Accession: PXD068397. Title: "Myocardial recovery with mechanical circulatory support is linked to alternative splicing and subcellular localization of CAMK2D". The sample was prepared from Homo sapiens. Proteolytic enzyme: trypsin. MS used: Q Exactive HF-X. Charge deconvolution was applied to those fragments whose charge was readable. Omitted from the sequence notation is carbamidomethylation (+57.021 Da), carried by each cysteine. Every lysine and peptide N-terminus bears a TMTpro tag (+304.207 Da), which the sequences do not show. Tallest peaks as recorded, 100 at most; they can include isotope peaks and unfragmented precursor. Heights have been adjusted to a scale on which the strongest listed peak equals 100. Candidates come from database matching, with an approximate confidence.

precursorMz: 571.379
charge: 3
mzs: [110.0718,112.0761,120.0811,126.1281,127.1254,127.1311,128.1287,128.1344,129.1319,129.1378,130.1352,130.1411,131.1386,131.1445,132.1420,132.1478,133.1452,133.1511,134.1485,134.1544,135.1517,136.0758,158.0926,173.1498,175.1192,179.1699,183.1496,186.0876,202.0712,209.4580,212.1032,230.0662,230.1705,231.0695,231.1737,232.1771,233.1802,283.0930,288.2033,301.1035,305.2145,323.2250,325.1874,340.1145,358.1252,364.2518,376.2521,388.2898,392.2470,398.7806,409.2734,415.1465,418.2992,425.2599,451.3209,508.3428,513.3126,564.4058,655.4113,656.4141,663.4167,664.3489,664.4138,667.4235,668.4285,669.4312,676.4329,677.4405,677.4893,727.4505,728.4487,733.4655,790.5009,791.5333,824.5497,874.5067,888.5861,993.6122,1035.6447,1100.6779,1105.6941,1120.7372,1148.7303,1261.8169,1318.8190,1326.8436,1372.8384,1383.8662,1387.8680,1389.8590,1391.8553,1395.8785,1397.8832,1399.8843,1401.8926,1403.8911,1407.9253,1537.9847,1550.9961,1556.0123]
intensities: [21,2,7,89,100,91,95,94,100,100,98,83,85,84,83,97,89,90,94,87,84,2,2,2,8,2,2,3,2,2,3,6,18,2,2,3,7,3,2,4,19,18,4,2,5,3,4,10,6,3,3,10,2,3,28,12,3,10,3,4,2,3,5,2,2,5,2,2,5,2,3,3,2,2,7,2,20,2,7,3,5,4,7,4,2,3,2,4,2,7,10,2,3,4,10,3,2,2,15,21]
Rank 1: SKPNLLK, probability 99%
Mods: only the fixed ones; Molecular formula: C60[13C]21H141N13[15N]6O19; Calculated monoisotopic mass: 1711.1178 Da; Measured neutral mass: 1711.115 Da
Peak assignments:
- tag reporter, 126.1281
- tag reporter, 127.1254
- tag reporter, 127.1311
- tag reporter, 128.1287
- tag reporter, 128.1344
- tag reporter, 129.1319
- tag reporter, 129.1378
- tag reporter, 130.1352
- tag reporter, 130.1411
- tag reporter, 131.1386
- tag reporter, 131.1445
- tag reporter, 132.1420
- tag reporter, 132.1478
- tag reporter, 133.1452
- tag reporter, 133.1511
- tag reporter, 134.1485
- tag reporter, 134.1544
- tag reporter, 135.1517
- intact tag, 305.2145
- internal-PNL, 325.1874
- a1, 364.2518
- b1, 392.2470
- y1, 451.3209
- y2, 564.4058
- y3, 677.4893
- y4, 791.5333
- b2, 824.5497
- y5, 888.5861
- b4, 1035.6447
- a5, 1120.7372
- b5, 1148.7303
- b6, 1261.8169